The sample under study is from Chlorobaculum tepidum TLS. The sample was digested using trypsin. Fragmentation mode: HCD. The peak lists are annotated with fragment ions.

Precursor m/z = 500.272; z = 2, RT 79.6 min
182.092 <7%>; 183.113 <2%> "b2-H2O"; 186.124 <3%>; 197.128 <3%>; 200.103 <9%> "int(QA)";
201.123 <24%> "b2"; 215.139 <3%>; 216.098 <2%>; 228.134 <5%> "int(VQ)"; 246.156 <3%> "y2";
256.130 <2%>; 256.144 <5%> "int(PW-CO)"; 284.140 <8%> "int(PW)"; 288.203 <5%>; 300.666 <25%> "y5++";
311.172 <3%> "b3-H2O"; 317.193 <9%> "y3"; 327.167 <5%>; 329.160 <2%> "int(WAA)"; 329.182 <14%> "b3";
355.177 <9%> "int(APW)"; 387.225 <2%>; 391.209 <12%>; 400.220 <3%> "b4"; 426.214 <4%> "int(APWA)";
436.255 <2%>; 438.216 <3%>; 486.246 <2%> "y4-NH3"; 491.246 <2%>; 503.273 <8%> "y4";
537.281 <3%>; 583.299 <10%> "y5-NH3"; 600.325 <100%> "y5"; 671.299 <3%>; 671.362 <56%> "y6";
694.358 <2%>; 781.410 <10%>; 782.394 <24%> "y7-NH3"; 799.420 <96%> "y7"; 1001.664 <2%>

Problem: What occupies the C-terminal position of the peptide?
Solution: R, that is, arginine.

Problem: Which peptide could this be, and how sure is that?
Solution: TVQAPWAAR
Confidence: confident

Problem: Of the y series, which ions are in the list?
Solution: y2, y3, y4, y5, y6 and y7.

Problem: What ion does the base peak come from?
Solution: The m/z 600.325 peak is y5, meaning the last 5 residues (PWAAR), charge 1+.

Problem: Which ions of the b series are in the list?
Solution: b2, b3 and b4.

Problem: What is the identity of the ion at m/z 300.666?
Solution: m/z 300.666: y5++, the last 5 residues (PWAAR), charge 2+.